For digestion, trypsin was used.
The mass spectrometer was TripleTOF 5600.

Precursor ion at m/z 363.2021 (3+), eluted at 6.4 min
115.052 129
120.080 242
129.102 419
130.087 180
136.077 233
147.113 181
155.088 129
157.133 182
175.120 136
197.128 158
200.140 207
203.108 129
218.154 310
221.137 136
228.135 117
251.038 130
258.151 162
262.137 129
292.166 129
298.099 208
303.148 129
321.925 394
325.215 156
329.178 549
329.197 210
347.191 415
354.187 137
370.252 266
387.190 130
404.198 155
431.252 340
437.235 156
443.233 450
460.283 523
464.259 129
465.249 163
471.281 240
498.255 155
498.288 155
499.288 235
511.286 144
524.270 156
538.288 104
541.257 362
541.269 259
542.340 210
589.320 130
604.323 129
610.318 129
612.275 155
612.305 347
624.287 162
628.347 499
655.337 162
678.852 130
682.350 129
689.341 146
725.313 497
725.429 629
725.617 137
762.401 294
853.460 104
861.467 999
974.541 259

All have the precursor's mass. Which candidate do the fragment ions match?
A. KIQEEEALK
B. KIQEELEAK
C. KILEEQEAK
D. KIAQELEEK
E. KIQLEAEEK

Answer: B

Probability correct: 0.90
Assigned peaks:
129.102 y1-H2O
130.087 y1-NH3
147.113 y1
200.140 y2-H2O
218.154 y2
329.178 y3-H2O
347.191 y3
370.252 b3
460.283 y4
499.288 b4
589.320 y5
610.318 b5-H2O